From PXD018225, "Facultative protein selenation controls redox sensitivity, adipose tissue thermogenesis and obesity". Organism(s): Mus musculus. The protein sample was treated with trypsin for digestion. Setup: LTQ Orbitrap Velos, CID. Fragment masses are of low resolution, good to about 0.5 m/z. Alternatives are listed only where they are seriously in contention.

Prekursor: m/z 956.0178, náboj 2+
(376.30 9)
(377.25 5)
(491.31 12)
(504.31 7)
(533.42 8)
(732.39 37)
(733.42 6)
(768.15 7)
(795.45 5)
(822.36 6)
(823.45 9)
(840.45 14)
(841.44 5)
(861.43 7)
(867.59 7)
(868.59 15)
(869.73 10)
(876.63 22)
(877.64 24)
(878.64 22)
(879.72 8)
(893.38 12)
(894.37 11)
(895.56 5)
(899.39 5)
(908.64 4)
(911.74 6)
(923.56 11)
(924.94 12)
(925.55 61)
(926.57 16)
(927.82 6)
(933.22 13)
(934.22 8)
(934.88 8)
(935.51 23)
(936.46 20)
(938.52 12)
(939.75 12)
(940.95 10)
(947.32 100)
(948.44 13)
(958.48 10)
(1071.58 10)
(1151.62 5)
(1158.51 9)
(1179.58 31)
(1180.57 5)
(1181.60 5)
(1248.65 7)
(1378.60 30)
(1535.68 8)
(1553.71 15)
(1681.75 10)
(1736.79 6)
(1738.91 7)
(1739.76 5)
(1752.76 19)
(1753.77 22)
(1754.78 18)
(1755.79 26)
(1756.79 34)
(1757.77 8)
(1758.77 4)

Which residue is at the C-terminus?
K (lysine).

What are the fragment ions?
y1 (376.30); y2 (504.31); b2 (533.42); y3 (732.39); y3+i (733.42); y10(2+) (768.15); b5-18 (822.36); b5-17 (823.45); b5 (840.45); b5+i (841.44); y4 (861.43); a6 (925.55); b6-18 (935.51); parent-18(2+) (947.32); y5 (958.48); y6 (1071.58); a8 (1151.62); y7 (1158.51); b8 (1179.58); b8+i (1180.57); y9 (1378.60); b10 (1535.68)

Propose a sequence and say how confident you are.
[TMT6plex]-FRGYSIPEC[Nethylmaleimide]QK[TMT6plex]
Confidence: very strong

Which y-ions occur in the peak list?
y1, y2, y3, y4, y5, y6, y7, y9 and y10.

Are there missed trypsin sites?
1: after R2.